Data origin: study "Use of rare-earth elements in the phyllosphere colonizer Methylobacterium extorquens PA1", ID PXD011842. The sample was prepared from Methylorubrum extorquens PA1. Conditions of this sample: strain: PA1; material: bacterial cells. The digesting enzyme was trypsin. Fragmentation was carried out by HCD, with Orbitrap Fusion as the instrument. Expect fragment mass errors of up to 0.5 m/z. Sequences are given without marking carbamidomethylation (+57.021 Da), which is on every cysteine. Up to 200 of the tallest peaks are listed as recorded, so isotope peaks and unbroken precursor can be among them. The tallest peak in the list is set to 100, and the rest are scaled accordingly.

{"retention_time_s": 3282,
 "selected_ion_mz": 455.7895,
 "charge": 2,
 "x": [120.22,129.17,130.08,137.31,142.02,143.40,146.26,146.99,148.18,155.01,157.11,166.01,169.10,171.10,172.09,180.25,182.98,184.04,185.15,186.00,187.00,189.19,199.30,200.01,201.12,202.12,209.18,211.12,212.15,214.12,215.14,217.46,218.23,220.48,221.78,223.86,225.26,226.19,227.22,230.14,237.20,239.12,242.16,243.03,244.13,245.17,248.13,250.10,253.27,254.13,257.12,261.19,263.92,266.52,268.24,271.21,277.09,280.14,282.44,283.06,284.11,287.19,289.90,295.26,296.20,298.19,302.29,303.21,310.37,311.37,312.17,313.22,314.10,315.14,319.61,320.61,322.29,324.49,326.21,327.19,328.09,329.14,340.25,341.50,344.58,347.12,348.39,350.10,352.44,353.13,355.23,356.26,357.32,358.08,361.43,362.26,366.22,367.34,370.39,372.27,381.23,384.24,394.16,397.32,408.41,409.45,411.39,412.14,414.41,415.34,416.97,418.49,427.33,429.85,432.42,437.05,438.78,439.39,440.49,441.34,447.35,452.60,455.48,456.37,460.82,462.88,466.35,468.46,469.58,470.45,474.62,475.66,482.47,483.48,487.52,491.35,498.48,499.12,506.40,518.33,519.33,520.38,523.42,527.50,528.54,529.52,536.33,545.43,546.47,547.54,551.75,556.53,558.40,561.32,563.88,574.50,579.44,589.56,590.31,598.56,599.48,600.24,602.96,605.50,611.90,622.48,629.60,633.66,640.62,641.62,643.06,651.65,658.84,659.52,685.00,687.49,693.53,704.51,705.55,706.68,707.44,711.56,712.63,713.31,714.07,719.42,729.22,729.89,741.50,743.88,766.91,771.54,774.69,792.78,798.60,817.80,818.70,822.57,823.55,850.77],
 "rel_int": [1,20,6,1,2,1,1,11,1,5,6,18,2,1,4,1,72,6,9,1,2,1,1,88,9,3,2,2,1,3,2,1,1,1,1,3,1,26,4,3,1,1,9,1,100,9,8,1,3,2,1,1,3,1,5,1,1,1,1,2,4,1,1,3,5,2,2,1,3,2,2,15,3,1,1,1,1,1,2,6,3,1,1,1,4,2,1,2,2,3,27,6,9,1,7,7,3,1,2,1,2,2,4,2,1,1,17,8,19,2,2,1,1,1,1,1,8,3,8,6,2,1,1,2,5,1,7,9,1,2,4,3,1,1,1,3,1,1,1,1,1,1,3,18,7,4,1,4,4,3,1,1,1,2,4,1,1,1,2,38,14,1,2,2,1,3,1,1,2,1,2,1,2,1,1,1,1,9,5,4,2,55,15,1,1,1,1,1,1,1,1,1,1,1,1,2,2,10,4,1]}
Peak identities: y1 at 146.99, y2 at 244.13, y3 at 357.32, y4 at 414.41, y5 at 527.50, y6 at 598.56, y7 at 711.56, b2 at 200.01, b3 at 313.22, y1-H2O at 129.17, y2-H2O at 226.19, y4-NH3 at 397.32, y8-NH3 at 822.57, b2-NH3 at 182.98, b3-H2O at 295.26, b3-NH3 at 296.20, b4-H2O at 366.22, a2 at 172.09, y4 isotope at 415.34, y5 isotope at 528.54, y6 isotope at 599.48, y7 isotope at 712.63, y8-NH3 isotope at 823.55
Proposed sequence: AQLAIGLPK
Match probability: 0.99
Mods: none
Molecular formula: C42H75N11O11
Theoretical neutral mass: 909.5648 Da
Bonds covered: 7 of 8
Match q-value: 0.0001
Source protein: Triosephosphate isomerase (tpiA, A0A1S1P1P8)
Observed mass: 909.564 Da
Order not shown by the fragments: A1-Q2